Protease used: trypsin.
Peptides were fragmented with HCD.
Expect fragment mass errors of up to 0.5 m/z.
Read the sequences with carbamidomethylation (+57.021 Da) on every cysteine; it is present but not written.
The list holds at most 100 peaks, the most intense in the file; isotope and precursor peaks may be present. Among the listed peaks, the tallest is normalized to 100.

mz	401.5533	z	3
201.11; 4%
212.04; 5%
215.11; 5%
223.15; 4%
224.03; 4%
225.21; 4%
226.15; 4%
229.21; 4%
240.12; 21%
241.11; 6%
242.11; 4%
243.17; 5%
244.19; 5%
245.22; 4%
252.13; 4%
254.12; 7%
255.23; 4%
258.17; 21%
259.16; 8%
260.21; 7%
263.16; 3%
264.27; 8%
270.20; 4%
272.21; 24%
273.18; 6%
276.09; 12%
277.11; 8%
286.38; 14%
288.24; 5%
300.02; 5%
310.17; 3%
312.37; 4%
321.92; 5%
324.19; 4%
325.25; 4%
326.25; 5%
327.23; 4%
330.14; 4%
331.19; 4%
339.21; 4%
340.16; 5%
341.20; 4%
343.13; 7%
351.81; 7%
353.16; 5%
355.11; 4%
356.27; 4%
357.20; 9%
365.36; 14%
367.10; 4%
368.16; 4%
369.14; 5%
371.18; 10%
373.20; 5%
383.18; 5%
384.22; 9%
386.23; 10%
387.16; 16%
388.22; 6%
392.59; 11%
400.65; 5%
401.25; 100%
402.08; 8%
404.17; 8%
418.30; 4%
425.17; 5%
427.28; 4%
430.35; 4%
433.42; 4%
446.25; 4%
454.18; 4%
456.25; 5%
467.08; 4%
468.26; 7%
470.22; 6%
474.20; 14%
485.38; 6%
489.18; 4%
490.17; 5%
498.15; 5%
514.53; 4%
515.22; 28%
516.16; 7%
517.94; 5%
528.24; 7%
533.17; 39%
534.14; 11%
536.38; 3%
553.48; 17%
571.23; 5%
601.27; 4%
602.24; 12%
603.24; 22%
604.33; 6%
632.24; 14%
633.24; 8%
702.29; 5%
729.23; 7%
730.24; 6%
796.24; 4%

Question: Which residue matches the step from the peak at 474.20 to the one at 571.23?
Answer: Observed 97.03, residue mass 97.05, matched to proline (P).

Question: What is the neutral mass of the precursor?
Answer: (m/z − 1.00728) × 3 = 1201.638 Da.

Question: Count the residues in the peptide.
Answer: Residue count: 10.

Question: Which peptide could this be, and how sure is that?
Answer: {"MKLTPVEQEK": 0.99}

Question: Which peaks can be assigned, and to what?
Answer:
m/z 276.09: y2
m/z 286.38: b5++
m/z 365.36: y6++
m/z 373.20: b3
m/z 404.17: y3
m/z 474.20: b4
m/z 533.17: y4
m/z 534.14: y4 13C
m/z 536.38: y9++
m/z 571.23: b5
m/z 632.24: y5
m/z 729.23: y6

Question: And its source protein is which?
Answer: Urease subunit gamma (ureA, P75030), residues 1 to 10.

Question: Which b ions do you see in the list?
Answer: b3, b4 and b5.

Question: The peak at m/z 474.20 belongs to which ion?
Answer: The ion at m/z 474.20 is b4, corresponding to the first 4 residues (MKLT), charge 1+.